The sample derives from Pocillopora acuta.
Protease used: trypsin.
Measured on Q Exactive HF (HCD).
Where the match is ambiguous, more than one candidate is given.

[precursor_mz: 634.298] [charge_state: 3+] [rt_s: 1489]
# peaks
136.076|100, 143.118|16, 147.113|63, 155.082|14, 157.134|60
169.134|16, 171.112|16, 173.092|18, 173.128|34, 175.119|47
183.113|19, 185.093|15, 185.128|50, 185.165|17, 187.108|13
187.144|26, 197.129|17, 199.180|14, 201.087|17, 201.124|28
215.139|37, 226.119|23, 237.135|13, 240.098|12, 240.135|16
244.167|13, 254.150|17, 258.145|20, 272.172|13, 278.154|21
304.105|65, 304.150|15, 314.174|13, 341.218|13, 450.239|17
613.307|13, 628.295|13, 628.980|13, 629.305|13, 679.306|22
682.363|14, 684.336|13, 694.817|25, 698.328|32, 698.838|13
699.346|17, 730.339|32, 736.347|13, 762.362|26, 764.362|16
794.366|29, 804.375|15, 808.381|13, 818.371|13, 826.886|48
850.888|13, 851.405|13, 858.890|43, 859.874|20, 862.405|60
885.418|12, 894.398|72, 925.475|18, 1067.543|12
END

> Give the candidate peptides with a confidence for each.
IAEQAERYEDM[Oxidation]VTAMK - 99%

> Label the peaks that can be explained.
| m/z | ion |
|---|---|
| 147.113 | y1 |
| 278.154 | y2 |
| 450.239 | y4 |
| 694.817 | y11++ |
| 730.339 | y12++ |
| 794.366 | y13++ |
| 858.890 | y14++ |
| 894.398 | y15++ |
| 185.128 | b2 |
| 314.174 | b3 |
| 679.306 | y6-NH3 |
| 762.362 | y13-CH4SO++ |
| 826.886 | y14-CH4SO++ |
| 862.405 | y15-CH4SO++ |
| 157.134 | a2 |
| 628.295 | parent-H2O+++ |
| 136.076 | imm(Y) |

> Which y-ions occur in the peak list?
y1, y2, y4, y11, y12, y13, y14 and y15.

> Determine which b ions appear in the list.
b2 and b3.

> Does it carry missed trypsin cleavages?
Yes: after R7 (1 in all).

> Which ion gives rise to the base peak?
What appears at m/z 136.076 is imm(Y), namely the immonium ion of tyrosine.